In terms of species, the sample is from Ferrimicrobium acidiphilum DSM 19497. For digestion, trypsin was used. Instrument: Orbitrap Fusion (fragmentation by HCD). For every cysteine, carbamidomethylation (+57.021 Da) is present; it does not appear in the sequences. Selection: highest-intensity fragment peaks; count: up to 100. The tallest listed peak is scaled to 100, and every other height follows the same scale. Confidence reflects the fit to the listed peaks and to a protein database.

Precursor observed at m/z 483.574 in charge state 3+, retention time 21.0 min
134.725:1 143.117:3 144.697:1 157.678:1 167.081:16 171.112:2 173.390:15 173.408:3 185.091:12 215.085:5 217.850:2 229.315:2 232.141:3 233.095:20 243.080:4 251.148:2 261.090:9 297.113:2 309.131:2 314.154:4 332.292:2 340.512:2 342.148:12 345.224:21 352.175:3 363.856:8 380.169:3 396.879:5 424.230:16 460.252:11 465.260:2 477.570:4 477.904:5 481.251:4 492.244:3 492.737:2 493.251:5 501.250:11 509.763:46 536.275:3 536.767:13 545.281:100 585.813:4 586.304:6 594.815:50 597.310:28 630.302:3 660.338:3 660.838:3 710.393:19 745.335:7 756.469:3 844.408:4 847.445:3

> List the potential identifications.
* EMVAGNHLHDIGR (very strong, 99%)

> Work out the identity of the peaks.
143.117 → internal-VA-CO
171.112 → internal-VA
232.141 → y2
233.095 → a2
243.080 → b2-H2O
251.148 → internal-HL
261.090 → b2
309.131 → internal-GNH
342.148 → b3-H2O
345.224 → y3
363.856 → y10+++
380.169 → internal-AGNH
396.879 → y11+++
424.230 → y7++
460.252 → y4
477.570 → prec-H2O+++
477.904 → prec-NH3+++
481.251 → y8++
501.250 → y9-NH3++
509.763 → y9++
536.275 → y10-H2O++
536.767 → y10-NH3++
545.281 → y10++
585.813 → y11-H2O++
586.304 → y11-NH3++
594.815 → y11++
597.310 → y5
660.338 → y12++
660.838 → y12++ isotope
710.393 → y6
847.445 → y7